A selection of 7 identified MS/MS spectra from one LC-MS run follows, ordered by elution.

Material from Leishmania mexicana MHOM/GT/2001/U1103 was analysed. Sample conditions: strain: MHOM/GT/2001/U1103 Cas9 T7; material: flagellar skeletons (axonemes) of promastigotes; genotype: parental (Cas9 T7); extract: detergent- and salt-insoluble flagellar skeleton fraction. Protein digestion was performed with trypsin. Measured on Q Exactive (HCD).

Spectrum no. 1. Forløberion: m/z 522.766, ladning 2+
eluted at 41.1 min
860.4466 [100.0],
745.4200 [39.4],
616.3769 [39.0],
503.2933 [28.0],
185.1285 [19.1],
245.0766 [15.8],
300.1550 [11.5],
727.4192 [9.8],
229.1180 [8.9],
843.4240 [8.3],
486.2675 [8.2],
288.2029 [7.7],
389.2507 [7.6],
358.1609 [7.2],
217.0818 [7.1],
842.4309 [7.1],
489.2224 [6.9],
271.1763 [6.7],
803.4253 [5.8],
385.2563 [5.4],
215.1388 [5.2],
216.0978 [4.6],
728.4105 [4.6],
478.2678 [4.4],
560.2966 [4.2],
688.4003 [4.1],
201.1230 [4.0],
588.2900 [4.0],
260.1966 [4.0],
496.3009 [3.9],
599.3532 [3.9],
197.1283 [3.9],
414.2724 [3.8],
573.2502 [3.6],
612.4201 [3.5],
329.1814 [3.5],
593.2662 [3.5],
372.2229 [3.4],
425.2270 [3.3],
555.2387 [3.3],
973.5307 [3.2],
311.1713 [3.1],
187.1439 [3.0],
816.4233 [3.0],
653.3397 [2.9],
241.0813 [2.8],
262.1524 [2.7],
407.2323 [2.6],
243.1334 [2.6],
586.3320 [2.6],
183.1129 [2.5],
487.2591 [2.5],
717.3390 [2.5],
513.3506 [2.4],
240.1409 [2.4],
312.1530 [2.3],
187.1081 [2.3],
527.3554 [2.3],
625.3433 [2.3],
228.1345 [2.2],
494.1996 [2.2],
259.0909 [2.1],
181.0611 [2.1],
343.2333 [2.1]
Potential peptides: {"DIGGPESTIR": "85%"}
Calculated mass: 1043.5247 Da
Bond coverage: 3 of 9
Protein: Uncharacterized protein (LMXM_31_1130, E9B2N8)
Protein's organism: Leishmania mexicana
Explained peaks:
860.4466 [100.0] [?],
745.4200 [39.4] [?],
616.3769 [39.0] [?],
503.2933 [28.0] [?],
185.1285 [19.1] [?],
245.0766 [15.8] [?],
300.1550 [11.5] [?],
727.4192 [9.8] [?],
229.1180 [8.9] [b2],
843.4240 [8.3] [?],
486.2675 [8.2] [?],
288.2029 [7.7] [y2],
389.2507 [7.6] [y3],
358.1609 [7.2] [?],
217.0818 [7.1] [?],
842.4309 [7.1] [?],
489.2224 [6.9] [?],
271.1763 [6.7] [y2-NH3],
803.4253 [5.8] [?],
385.2563 [5.4] [?],
215.1388 [5.2] [?],
216.0978 [4.6] [?],
728.4105 [4.6] [?],
478.2678 [4.4] [?],
560.2966 [4.2] [?],
688.4003 [4.1] [?],
201.1230 [4.0] [a2],
588.2900 [4.0] [y5-NH3],
260.1966 [4.0] [?],
496.3009 [3.9] [?],
599.3532 [3.9] [?],
197.1283 [3.9] [?],
414.2724 [3.8] [?],
573.2502 [3.6] [?],
612.4201 [3.5] [?],
329.1814 [3.5] [?],
593.2662 [3.5] [?],
372.2229 [3.4] [y3-NH3],
425.2270 [3.3] [?],
555.2387 [3.3] [?],
973.5307 [3.2] [?],
311.1713 [3.1] [?],
187.1439 [3.0] [?],
816.4233 [3.0] [y8],
653.3397 [2.9] [?],
241.0813 [2.8] [?],
262.1524 [2.7] [?],
407.2323 [2.6] [?],
243.1334 [2.6] [?],
586.3320 [2.6] [?],
183.1129 [2.5] [?],
487.2591 [2.5] [?],
717.3390 [2.5] [?],
513.3506 [2.4] [?],
240.1409 [2.4] [?],
312.1530 [2.3] [?],
187.1081 [2.3] [?],
527.3554 [2.3] [?],
625.3433 [2.3] [?],
228.1345 [2.2] [?],
494.1996 [2.2] [?],
259.0909 [2.1] [?],
181.0611 [2.1] [?],
343.2333 [2.1] [?]
Likely co-fragmented peptide: ALDELNTLR, 2+, precursor 522.79. Ions: b2 185.1285, b3 300.1550, y4 503.2933, y5 616.3769, y6 745.4200, y7 860.4466, y8 973.5307

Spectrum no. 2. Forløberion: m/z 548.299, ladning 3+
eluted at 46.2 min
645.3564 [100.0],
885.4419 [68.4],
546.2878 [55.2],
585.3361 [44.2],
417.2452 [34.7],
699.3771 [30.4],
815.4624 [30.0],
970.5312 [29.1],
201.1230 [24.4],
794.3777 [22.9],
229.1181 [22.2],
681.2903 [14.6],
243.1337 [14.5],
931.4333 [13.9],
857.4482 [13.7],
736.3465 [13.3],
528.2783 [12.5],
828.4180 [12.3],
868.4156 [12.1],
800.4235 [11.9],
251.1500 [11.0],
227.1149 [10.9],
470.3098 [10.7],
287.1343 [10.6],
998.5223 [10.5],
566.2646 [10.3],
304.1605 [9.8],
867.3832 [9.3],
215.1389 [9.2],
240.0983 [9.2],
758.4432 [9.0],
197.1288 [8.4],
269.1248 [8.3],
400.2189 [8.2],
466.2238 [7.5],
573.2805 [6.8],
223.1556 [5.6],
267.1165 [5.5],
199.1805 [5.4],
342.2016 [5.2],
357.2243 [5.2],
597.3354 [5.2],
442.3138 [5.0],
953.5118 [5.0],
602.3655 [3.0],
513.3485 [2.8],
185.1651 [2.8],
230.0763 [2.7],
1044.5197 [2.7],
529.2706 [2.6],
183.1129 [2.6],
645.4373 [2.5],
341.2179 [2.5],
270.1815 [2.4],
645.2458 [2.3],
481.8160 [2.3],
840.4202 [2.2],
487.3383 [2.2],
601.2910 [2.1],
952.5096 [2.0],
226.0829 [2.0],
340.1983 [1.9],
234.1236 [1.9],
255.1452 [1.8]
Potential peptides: {"SRLLDNEGIVEIER": "99%"}
Calculated mass: 1641.8686 Da
Bond coverage: 10 of 13
Protein: DUF4139 domain-containing protein (LMXM_08_29_2100, E9ALL3)
Protein's organism: Leishmania mexicana
Explained peaks:
645.3564 [100.0] [y5],
885.4419 [68.4] [b8],
546.2878 [55.2] [y4],
585.3361 [44.2] [b5],
417.2452 [34.7] [y3],
699.3771 [30.4] [b6],
815.4624 [30.0] [y7],
970.5312 [29.1] [a9],
201.1230 [24.4] [LD-CO internal],
794.3777 [22.9] [?],
229.1181 [22.2] [LD internal],
681.2903 [14.6] [?],
243.1337 [14.5] [EI internal],
931.4333 [13.9] [?],
857.4482 [13.7] [a8],
736.3465 [13.3] [?],
528.2783 [12.5] [y4-H2O],
828.4180 [12.3] [b7],
868.4156 [12.1] [b8-NH3],
800.4235 [11.9] [a7],
251.1500 [11.0] [?],
227.1149 [10.9] [b2-NH3],
470.3098 [10.7] [b4],
287.1343 [10.6] [y2-NH3],
998.5223 [10.5] [b9],
566.2646 [10.3] [?],
304.1605 [9.8] [y2],
867.3832 [9.3] [?],
215.1389 [9.2] [EI-CO internal],
240.0983 [9.2] [?],
758.4432 [9.0] [y6],
197.1288 [8.4] [?],
269.1248 [8.3] [?],
400.2189 [8.2] [y3-NH3],
466.2238 [7.5] [?],
573.2805 [6.8] [?],
223.1556 [5.6] [?],
267.1165 [5.5] [?],
199.1805 [5.4] [?],
342.2016 [5.2] [LLD internal],
357.2243 [5.2] [b3],
597.3354 [5.2] [?],
442.3138 [5.0] [a4],
953.5118 [5.0] [?],
602.3655 [3.0] [?],
513.3485 [2.8] [?],
185.1651 [2.8] [?],
230.0763 [2.7] [DN internal],
1044.5197 [2.7] [?],
529.2706 [2.6] [?],
183.1129 [2.6] [?],
645.4373 [2.5] [?],
341.2179 [2.5] [?],
270.1815 [2.4] [GIV internal],
645.2458 [2.3] [?],
481.8160 [2.3] [?],
840.4202 [2.2] [?],
487.3383 [2.2] [?],
601.2910 [2.1] [?],
952.5096 [2.0] [?],
226.0829 [2.0] [?],
340.1983 [1.9] [b3-NH3],
234.1236 [1.9] [?],
255.1452 [1.8] [?]
Likely co-fragmented peptide: EQLEVLHIDNNYR, 3+, precursor 548.28. Ions: y4 566.2646, y5 681.2903, y6 794.3777, y7 931.4333, y8 1044.5197

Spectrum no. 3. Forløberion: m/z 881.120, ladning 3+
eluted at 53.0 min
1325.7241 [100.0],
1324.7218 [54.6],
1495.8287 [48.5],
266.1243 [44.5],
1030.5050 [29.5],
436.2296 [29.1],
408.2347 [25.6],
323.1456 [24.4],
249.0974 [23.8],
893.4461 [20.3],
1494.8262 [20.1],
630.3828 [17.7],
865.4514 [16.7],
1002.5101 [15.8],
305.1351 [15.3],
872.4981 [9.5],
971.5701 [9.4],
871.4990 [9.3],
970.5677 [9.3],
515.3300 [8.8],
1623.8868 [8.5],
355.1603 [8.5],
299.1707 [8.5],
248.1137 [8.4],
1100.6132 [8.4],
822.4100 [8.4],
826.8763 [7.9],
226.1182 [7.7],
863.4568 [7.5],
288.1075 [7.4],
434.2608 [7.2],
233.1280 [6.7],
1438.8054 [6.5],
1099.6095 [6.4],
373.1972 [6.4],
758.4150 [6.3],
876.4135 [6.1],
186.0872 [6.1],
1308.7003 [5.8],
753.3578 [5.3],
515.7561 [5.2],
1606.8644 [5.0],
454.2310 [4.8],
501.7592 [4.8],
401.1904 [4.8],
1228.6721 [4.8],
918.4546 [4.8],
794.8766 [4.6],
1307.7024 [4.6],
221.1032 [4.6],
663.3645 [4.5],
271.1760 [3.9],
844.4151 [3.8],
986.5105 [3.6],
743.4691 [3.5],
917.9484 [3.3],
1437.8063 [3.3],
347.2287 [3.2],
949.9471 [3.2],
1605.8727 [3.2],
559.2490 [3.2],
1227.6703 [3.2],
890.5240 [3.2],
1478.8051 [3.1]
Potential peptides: {"SRLTSYNAHPYGTGM[+15.9949]VFLPVSSLK": "90%"}
Calculated mass: 2640.3370 Da
Bond coverage: 10 of 23
Protein: Uncharacterized protein (LMXM_31_0350, E9B2F6)
Protein's organism: Leishmania mexicana
Explained peaks:
1325.7241 [100.0] [?],
1324.7218 [54.6] [?],
1495.8287 [48.5] [?],
266.1243 [44.5] [?],
1030.5050 [29.5] [b9],
436.2296 [29.1] [?],
408.2347 [25.6] [?],
323.1456 [24.4] [?],
249.0974 [23.8] [?],
893.4461 [20.3] [b8],
1494.8262 [20.1] [?],
630.3828 [17.7] [y6],
865.4514 [16.7] [a8],
1002.5101 [15.8] [a9],
305.1351 [15.3] [?],
872.4981 [9.5] [?],
971.5701 [9.4] [?],
871.4990 [9.3] [?],
970.5677 [9.3] [?],
515.3300 [8.8] [?],
1623.8868 [8.5] [?],
355.1603 [8.5] [?],
299.1707 [8.5] [?],
248.1137 [8.4] [?],
1100.6132 [8.4] [?],
822.4100 [8.4] [b7],
826.8763 [7.9] [b15++],
226.1182 [7.7] [?],
863.4568 [7.5] [?],
288.1075 [7.4] [?],
434.2608 [7.2] [y4],
233.1280 [6.7] [?],
1438.8054 [6.5] [?],
1099.6095 [6.4] [?],
373.1972 [6.4] [?],
758.4150 [6.3] [?],
876.4135 [6.1] [b16++],
186.0872 [6.1] [?],
1308.7003 [5.8] [?],
753.3578 [5.3] [b14++],
515.7561 [5.2] [b9++],
1606.8644 [5.0] [?],
454.2310 [4.8] [?],
501.7592 [4.8] [?],
401.1904 [4.8] [?],
1228.6721 [4.8] [?],
918.4546 [4.8] [?],
794.8766 [4.6] [?],
1307.7024 [4.6] [?],
221.1032 [4.6] [?],
663.3645 [4.5] [?],
271.1760 [3.9] [?],
844.4151 [3.8] [?],
986.5105 [3.6] [?],
743.4691 [3.5] [y7],
917.9484 [3.3] [?],
1437.8063 [3.3] [?],
347.2287 [3.2] [y3],
949.9471 [3.2] [b17++],
1605.8727 [3.2] [?],
559.2490 [3.2] [?],
1227.6703 [3.2] [?],
890.5240 [3.2] [?],
1478.8051 [3.1] [?]
Likely co-fragmented peptide: HQGLPQEVLNENLLR, 2+, precursor 880.48. Ions: b2 266.1243, b3 323.1456, b4 436.2296, y4 515.3300, y6 758.4150, y7 871.4990, y8 970.5677, y9 1099.6095, y10 1227.6703, y11 1324.7218, y12 1437.8063, y13 1494.8262

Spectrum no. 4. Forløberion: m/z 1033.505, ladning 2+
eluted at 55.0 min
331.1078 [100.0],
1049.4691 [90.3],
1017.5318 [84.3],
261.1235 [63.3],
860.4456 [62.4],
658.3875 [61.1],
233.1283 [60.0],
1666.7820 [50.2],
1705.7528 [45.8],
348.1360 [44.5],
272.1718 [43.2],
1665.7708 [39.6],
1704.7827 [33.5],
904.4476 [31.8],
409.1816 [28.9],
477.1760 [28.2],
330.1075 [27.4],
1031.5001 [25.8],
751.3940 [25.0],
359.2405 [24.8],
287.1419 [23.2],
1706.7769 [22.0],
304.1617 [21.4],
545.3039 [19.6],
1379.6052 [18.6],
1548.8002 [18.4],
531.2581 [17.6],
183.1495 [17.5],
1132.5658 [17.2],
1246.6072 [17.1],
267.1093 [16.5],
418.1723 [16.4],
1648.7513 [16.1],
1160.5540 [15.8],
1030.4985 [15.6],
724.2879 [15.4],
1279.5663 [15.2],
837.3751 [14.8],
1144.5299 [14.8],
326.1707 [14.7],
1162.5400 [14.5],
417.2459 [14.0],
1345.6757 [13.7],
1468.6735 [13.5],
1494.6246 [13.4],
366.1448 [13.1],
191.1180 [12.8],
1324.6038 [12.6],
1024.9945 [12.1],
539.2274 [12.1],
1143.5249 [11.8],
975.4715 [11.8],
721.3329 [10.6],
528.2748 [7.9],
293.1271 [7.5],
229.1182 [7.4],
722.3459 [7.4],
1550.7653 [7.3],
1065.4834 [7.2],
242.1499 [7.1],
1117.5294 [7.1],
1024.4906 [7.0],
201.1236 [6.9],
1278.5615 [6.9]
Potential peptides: {"[+42.0106]-MLYDRVNDIGSSQGEAIR": "99%"}
Calculated mass: 2064.9899 Da
Bond coverage: 9 of 17
Protein: CCR4-NOT transcription complex subunit 1 (LMXM_21_0800, E9AV48)
Protein's organism: Leishmania mexicana
Explained peaks:
331.1078 [100.0] [?],
1049.4691 [90.3] [b8],
1017.5318 [84.3] [y10],
261.1235 [63.3] [?],
860.4456 [62.4] [?],
658.3875 [61.1] [?],
233.1283 [60.0] [?],
1666.7820 [50.2] [?],
1705.7528 [45.8] [?],
348.1360 [44.5] [?],
272.1718 [43.2] [?],
1665.7708 [39.6] [?],
1704.7827 [33.5] [?],
904.4476 [31.8] [y9],
409.1816 [28.9] [?],
477.1760 [28.2] [?],
330.1075 [27.4] [?],
1031.5001 [25.8] [?],
751.3940 [25.0] [y14++],
359.2405 [24.8] [y3],
287.1419 [23.2] [b2],
1706.7769 [22.0] [?],
304.1617 [21.4] [?],
545.3039 [19.6] [y5],
1379.6052 [18.6] [?],
1548.8002 [18.4] [?],
531.2581 [17.6] [?],
183.1495 [17.5] [?],
1132.5658 [17.2] [y11],
1246.6072 [17.1] [y12],
267.1093 [16.5] [?],
418.1723 [16.4] [?],
1648.7513 [16.1] [?],
1160.5540 [15.8] [?],
1030.4985 [15.6] [?],
724.2879 [15.4] [?],
1279.5663 [15.2] [?],
837.3751 [14.8] [?],
1144.5299 [14.8] [?],
326.1707 [14.7] [?],
1162.5400 [14.5] [?],
417.2459 [14.0] [?],
1345.6757 [13.7] [y13],
1468.6735 [13.5] [?],
1494.6246 [13.4] [?],
366.1448 [13.1] [?],
191.1180 [12.8] [?],
1324.6038 [12.6] [?],
1024.9945 [12.1] [prec-NH3++],
539.2274 [12.1] [?],
1143.5249 [11.8] [?],
975.4715 [11.8] [?],
721.3329 [10.6] [b5],
528.2748 [7.9] [y5-NH3],
293.1271 [7.5] [?],
229.1182 [7.4] [?],
722.3459 [7.4] [?],
1550.7653 [7.3] [?],
1065.4834 [7.2] [?],
242.1499 [7.1] [?],
1117.5294 [7.1] [?],
1024.4906 [7.0] [prec-H2O++],
201.1236 [6.9] [?],
1278.5615 [6.9] [?]

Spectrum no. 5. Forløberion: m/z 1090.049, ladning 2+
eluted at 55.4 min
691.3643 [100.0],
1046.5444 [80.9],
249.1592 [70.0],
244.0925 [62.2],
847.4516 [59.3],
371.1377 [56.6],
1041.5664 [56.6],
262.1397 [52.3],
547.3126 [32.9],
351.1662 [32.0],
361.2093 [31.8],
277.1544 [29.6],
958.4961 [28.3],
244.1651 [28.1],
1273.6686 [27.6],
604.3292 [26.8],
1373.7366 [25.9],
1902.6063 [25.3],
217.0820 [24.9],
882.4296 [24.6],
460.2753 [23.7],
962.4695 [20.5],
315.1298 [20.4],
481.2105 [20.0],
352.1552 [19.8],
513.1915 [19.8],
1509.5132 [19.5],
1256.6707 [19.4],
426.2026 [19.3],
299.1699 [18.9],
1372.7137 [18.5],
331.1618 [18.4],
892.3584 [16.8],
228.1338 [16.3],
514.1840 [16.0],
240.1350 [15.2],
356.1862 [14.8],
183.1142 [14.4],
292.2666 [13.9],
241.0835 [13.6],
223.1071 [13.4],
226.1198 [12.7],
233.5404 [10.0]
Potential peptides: {"YLSENEAVQVAQGVSGSVVDK": "99%"}
Calculated mass: 2178.0804 Da
Bond coverage: 10 of 20
Protein: Inosine-5'-monophosphate dehydrogenase (LMXM_19_1560, E9ASA9)
Protein's organism: Leishmania mexicana
Explained peaks:
691.3643 [100.0] [y7],
1046.5444 [80.9] [y11],
249.1592 [70.0] [a2],
244.0925 [62.2] [EN internal],
847.4516 [59.3] [y9],
371.1377 [56.6] [?],
1041.5664 [56.6] [?],
262.1397 [52.3] [y2],
547.3126 [32.9] [y5],
351.1662 [32.0] [?],
361.2093 [31.8] [y3],
277.1544 [29.6] [b2],
958.4961 [28.3] [y10-NH3],
244.1651 [28.1] [?],
1273.6686 [27.6] [y13],
604.3292 [26.8] [y6],
1373.7366 [25.9] [?],
1902.6063 [25.3] [?],
217.0820 [24.9] [SE internal],
882.4296 [24.6] [?],
460.2753 [23.7] [y4],
962.4695 [20.5] [?],
315.1298 [20.4] [NEA internal],
481.2105 [20.0] [?],
352.1552 [19.8] [?],
513.1915 [19.8] [?],
1509.5132 [19.5] [?],
1256.6707 [19.4] [?],
426.2026 [19.3] [?],
299.1699 [18.9] [AVQ internal],
1372.7137 [18.5] [?],
331.1618 [18.4] [VSGS internal],
892.3584 [16.8] [?],
228.1338 [16.3] [VQ internal],
514.1840 [16.0] [?],
240.1350 [15.2] [?],
356.1862 [14.8] [?],
183.1142 [14.4] [?],
292.2666 [13.9] [?],
241.0835 [13.6] [?],
223.1071 [13.4] [?],
226.1198 [12.7] [?],
233.5404 [10.0] [?]

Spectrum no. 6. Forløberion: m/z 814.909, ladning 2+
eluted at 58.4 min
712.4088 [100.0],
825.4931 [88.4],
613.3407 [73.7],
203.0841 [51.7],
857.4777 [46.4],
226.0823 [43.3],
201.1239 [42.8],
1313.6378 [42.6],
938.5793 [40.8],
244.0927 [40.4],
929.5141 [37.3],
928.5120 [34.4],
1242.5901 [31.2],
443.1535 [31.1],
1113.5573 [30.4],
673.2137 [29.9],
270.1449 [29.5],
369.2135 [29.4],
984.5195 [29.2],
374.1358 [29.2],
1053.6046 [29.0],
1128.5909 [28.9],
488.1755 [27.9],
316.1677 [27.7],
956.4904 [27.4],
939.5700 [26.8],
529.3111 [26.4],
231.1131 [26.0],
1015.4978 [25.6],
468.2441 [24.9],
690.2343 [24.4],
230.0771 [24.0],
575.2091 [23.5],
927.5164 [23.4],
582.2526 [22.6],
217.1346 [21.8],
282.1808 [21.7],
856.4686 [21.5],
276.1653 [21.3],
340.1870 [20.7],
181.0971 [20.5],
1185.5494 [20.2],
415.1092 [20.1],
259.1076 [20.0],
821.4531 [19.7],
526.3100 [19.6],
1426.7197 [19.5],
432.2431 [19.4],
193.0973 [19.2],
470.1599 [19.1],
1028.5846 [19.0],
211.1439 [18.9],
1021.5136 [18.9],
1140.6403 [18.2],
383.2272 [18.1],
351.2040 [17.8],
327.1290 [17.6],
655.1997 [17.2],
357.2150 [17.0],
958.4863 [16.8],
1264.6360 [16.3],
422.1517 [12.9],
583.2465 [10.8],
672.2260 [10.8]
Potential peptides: {"AMLAEEYEEFLRK": "90%"}
Calculated mass: 1627.7916 Da
Bond coverage: 6 of 12
Protein: ABC transporter protein (LMXM_03_0160, E9AJQ1)
Protein's organism: Leishmania mexicana
Explained peaks:
712.4088 [100.0] [?],
825.4931 [88.4] [?],
613.3407 [73.7] [?],
203.0841 [51.7] [b2],
857.4777 [46.4] [?],
226.0823 [43.3] [?],
201.1239 [42.8] [?],
1313.6378 [42.6] [y10],
938.5793 [40.8] [?],
244.0927 [40.4] [?],
929.5141 [37.3] [?],
928.5120 [34.4] [?],
1242.5901 [31.2] [y9],
443.1535 [31.1] [?],
1113.5573 [30.4] [y8],
673.2137 [29.9] [?],
270.1449 [29.5] [?],
369.2135 [29.4] [?],
984.5195 [29.2] [y7],
374.1358 [29.2] [?],
1053.6046 [29.0] [?],
1128.5909 [28.9] [?],
488.1755 [27.9] [?],
316.1677 [27.7] [b3],
956.4904 [27.4] [?],
939.5700 [26.8] [?],
529.3111 [26.4] [?],
231.1131 [26.0] [?],
1015.4978 [25.6] [?],
468.2441 [24.9] [?],
690.2343 [24.4] [?],
230.0771 [24.0] [?],
575.2091 [23.5] [?],
927.5164 [23.4] [?],
582.2526 [22.6] [?],
217.1346 [21.8] [?],
282.1808 [21.7] [?],
856.4686 [21.5] [?],
276.1653 [21.3] [?],
340.1870 [20.7] [?],
181.0971 [20.5] [?],
1185.5494 [20.2] [?],
415.1092 [20.1] [?],
259.1076 [20.0] [?],
821.4531 [19.7] [y6],
526.3100 [19.6] [?],
1426.7197 [19.5] [y11],
432.2431 [19.4] [?],
193.0973 [19.2] [?],
470.1599 [19.1] [?],
1028.5846 [19.0] [?],
211.1439 [18.9] [?],
1021.5136 [18.9] [?],
1140.6403 [18.2] [?],
383.2272 [18.1] [?],
351.2040 [17.8] [?],
327.1290 [17.6] [?],
655.1997 [17.2] [?],
357.2150 [17.0] [?],
958.4863 [16.8] [?],
1264.6360 [16.3] [?],
422.1517 [12.9] [?],
583.2465 [10.8] [?],
672.2260 [10.8] [?]

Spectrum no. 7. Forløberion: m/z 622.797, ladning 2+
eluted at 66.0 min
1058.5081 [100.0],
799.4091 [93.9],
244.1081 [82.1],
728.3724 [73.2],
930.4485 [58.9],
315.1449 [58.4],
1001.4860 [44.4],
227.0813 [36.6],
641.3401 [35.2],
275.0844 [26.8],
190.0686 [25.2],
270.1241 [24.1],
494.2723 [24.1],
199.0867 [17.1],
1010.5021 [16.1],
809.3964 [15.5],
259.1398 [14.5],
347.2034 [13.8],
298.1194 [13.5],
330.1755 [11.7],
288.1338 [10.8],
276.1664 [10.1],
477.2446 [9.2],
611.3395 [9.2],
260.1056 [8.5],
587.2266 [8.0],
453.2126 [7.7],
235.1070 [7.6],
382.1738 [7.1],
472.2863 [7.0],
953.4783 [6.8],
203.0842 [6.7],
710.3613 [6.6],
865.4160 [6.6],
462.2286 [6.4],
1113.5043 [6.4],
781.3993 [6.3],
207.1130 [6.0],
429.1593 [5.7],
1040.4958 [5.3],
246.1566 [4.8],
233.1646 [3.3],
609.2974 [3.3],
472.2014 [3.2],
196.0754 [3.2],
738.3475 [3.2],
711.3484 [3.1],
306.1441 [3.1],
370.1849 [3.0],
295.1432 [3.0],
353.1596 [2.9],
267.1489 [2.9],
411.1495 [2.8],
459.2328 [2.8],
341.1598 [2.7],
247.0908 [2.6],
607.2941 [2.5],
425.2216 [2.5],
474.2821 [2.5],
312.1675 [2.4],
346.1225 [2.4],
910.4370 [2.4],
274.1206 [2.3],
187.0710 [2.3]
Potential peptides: {"WGAMASFFATR": "99%"}
Calculated mass: 1243.5808 Da
Bond coverage: 9 of 10
Protein: DUF4139 domain-containing protein (LMXM_29_0930, E9B0M2)
Protein's organism: Leishmania mexicana
Explained peaks:
1058.5081 [100.0] [y10],
799.4091 [93.9] [y7],
244.1081 [82.1] [b2],
728.3724 [73.2] [y6],
930.4485 [58.9] [y8],
315.1449 [58.4] [b3],
1001.4860 [44.4] [y9],
227.0813 [36.6] [?],
641.3401 [35.2] [y5],
275.0844 [26.8] [?],
190.0686 [25.2] [?],
270.1241 [24.1] [?],
494.2723 [24.1] [y4],
199.0867 [17.1] [?],
1010.5021 [16.1] [?],
809.3964 [15.5] [?],
259.1398 [14.5] [y2-NH3],
347.2034 [13.8] [y3],
298.1194 [13.5] [?],
330.1755 [11.7] [y3-NH3],
288.1338 [10.8] [ASF-H2O internal],
276.1664 [10.1] [y2],
477.2446 [9.2] [y4-NH3],
611.3395 [9.2] [?],
260.1056 [8.5] [GAM internal],
587.2266 [8.0] [?],
453.2126 [7.7] [ASFF internal],
235.1070 [7.6] [SF internal],
382.1738 [7.1] [SFF internal],
472.2863 [7.0] [?],
953.4783 [6.8] [?],
203.0842 [6.7] [AM internal],
710.3613 [6.6] [y6-H2O],
865.4160 [6.6] [?],
462.2286 [6.4] [?],
1113.5043 [6.4] [?],
781.3993 [6.3] [y7-H2O],
207.1130 [6.0] [SF-CO internal],
429.1593 [5.7] [?],
1040.4958 [5.3] [y10-H2O],
246.1566 [4.8] [?],
233.1646 [3.3] [?],
609.2974 [3.3] [?],
472.2014 [3.2] [?],
196.0754 [3.2] [?],
738.3475 [3.2] [?],
711.3484 [3.1] [y6-NH3],
306.1441 [3.1] [ASF internal],
370.1849 [3.0] [?],
295.1432 [3.0] [FF internal],
353.1596 [2.9] [?],
267.1489 [2.9] [FF-CO internal],
411.1495 [2.8] [?],
459.2328 [2.8] [?],
341.1598 [2.7] [?],
247.0908 [2.6] [?],
607.2941 [2.5] [?],
425.2216 [2.5] [?],
474.2821 [2.5] [?],
312.1675 [2.4] [y5-H2O++],
346.1225 [2.4] [?],
910.4370 [2.4] [?],
274.1206 [2.3] [AMA internal],
187.0710 [2.3] [?]